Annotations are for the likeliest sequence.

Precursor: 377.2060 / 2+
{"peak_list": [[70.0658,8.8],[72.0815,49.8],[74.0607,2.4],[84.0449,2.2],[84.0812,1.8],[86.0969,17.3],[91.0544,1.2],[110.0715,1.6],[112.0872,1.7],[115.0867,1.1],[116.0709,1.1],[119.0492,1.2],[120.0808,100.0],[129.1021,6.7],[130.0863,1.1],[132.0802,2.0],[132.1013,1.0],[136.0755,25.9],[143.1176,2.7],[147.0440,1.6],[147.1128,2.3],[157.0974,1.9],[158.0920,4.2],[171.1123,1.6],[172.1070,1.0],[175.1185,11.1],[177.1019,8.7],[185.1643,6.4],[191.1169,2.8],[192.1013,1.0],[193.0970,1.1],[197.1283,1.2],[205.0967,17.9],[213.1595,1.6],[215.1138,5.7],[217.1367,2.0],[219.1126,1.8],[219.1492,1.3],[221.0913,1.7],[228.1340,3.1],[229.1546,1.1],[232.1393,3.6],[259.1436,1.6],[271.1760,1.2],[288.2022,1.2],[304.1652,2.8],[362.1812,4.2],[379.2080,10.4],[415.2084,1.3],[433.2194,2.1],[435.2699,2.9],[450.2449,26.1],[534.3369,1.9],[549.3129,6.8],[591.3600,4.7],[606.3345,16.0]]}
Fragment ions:
175.1185 y1 +R
232.1393 y2 +G
379.2080 y3 +F
450.2449 y4 +A
549.3129 y5 +V
606.3345 y6 +G
205.0967 b2 +FG
304.1652 b3 +V
158.0920 y1-NH3
215.1138 y2-NH3
362.1812 y3-NH3
433.2194 y4-NH3
177.1019 a2
129.1021 int(GV-CO)
143.1176 int(VA-CO)
157.0974 int(GV)
171.1123 int(VA)
191.1169 int(AF-CO)
219.1126 int(AF)
228.1340 int(GVA)
72.0815 immonium V
112.0872 immonium R-NH3
120.0808 immonium F
Match: FGVAFGR
Confidence in the match: 99%
Mods: none
Elemental formula: C36H52N10O8
Precursor mass error: +0.6 ppm
Cleavages seen: 6 of 6
Species: Danio rerio

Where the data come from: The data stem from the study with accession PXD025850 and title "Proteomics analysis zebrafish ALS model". The sample under study is from Danio rerio. Larvae lysed, TCA/acetone precipitation, urea, DTT reduction, iodoacetamide alkylation, trypsin digestion, C18 ZipTip cleanup; Easy-nLC II nanoLC on C18 column coupled to Q Exactive, data-dependent top17, 140 min gradient. Peptides were produced with trypsin as the protease. The instrument used was Q Exactive.